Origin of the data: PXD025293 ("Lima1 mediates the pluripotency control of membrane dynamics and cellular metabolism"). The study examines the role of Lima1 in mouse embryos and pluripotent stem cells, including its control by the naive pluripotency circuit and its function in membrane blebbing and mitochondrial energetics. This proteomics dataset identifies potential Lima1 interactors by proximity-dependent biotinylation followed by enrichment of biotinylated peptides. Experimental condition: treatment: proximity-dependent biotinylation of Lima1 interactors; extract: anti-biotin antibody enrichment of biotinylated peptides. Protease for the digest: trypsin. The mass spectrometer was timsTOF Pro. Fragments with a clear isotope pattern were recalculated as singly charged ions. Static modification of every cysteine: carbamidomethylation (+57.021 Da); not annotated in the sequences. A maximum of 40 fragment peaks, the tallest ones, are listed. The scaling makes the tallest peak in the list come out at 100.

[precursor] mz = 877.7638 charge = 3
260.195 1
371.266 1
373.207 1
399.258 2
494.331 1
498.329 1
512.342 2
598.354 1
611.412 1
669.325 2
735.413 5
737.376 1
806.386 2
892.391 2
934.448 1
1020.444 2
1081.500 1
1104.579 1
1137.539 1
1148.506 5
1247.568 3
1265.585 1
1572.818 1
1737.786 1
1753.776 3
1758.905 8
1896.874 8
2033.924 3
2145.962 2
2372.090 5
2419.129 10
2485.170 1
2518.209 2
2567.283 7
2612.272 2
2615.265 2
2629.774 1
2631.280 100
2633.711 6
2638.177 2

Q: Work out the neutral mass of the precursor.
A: 2630.270 Da, which is the difference m/z − 1.00728 multiplied by 3.

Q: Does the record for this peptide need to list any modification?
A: Yes. Modification(s): oxidation on M21.

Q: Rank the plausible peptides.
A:
  LVSGIQHPGSAGVYETTQHFM[Oxidation]DIK (0.99)

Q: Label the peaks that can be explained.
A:
260.20 → y2
598.35 → b6
669.33 → y5
735.41 → b7
806.39 → y6
934.45 → y7
1081.50 → y19²⁺
1104.58 → b12
1247.57 → y10-H2O
1265.59 → y10
1896.87 → y17
2033.92 → y18
2372.09 → b22
2419.13 → y22
2485.17 → b23
2518.21 → y23
2631.28 → p

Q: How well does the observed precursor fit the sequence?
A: The error is -3.9 ppm, given a calculated m/z of 877.7672.

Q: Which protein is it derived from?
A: Protein ERGIC-53 (Lman1, Q9D0F3), residues 424 to 447.

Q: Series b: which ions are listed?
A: b6, b7, b12, b22 and b23.

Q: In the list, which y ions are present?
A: y2, y5, y6, y7, y10, y17, y18, y19, y22 and y23.